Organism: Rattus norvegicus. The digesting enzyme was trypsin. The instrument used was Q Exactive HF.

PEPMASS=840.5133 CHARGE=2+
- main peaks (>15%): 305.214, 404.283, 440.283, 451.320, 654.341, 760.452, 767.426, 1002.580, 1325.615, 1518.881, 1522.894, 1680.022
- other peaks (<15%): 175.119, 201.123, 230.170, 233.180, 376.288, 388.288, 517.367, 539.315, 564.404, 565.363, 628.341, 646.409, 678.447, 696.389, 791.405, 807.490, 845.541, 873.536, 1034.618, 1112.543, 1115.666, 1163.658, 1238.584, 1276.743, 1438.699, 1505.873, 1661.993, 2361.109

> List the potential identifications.
[TMTpro]-VLENIELNK[TMTpro], confident

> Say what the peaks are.
whole tag 305.21, a1 376.29, b1 404.28, y1 451.32, b2 517.37, y2 565.36, b3 646.41, y3 678.45, b4 760.45, y4 807.49, a5 845.54, b5 873.54, b6 1002.58, y6 1034.62, b7 1115.67, y7 1163.66, y8 1276.74, p 1680.02
Likely co-fragmented peptide: [TMTpro]-DLYANTVLSGGTTMYPGIADR (3+, m/z 840.43): y1 175.12, y6 628.34, b3 696.39, b4 767.43, y7 791.41, y12 1238.58, y13 1325.62, y14 1438.70